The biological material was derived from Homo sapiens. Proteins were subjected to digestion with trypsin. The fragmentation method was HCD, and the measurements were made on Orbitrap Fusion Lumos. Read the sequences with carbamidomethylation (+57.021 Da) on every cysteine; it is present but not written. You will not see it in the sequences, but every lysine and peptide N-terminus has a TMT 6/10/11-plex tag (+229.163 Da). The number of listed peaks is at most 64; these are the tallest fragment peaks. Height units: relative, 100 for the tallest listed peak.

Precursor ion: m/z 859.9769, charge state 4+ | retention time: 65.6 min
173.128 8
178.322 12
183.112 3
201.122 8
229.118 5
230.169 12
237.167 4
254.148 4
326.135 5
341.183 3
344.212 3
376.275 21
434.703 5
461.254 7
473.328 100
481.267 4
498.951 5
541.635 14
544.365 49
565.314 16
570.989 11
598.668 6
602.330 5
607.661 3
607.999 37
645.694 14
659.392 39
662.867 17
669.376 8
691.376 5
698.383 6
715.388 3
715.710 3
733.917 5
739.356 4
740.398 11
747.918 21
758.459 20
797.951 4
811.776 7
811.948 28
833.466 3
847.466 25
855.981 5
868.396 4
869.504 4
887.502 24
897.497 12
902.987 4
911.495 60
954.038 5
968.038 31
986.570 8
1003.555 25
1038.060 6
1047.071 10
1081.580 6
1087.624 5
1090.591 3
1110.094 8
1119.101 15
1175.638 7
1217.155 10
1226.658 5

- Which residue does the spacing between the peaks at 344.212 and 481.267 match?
  The gap comes to 137.055. The residue that fits is histidine (H), residue mass 137.059.

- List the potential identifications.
  NHEEEVKGLQAQIASSGLTVEVDAPK (near certain)

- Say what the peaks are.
  376.275	y1
473.328	y2
237.167	y2++
544.365	y3
659.392	y4
758.459	y5
887.502	y6
986.570	y7
1087.624	y8
344.212	b1
481.267	b2
739.356	b4
868.396	b5
434.703	b5++
662.867	b7++
691.376	b8++
461.254	b8+++
747.918	b9++
498.951	b9+++
811.948	b10++
541.635	b10+++
847.466	b11++
565.314	b11+++
911.495	b12++
607.999	b12+++
968.038	b13++
645.694	b13+++
1003.555	b14++
669.376	b14+++
1047.071	b15++
698.383	b15+++
1090.591	b16++
1119.101	b17++
1175.638	b18++
902.987	b12-NH3++
1038.060	b15-H2O++
1081.580	b16-H2O++
1110.094	b17-H2O++
1217.155	b19-H2O++
173.128	internal TV-CO
183.112	internal TV-H2O
201.122	internal TV
229.118	internal EV
230.169	whole tag

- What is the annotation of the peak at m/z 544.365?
  What appears at m/z 544.365 is y3, namely the last 3 residues (APK), charge 1+.

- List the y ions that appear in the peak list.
  y1, y2, y3, y4, y5, y6, y7 and y8.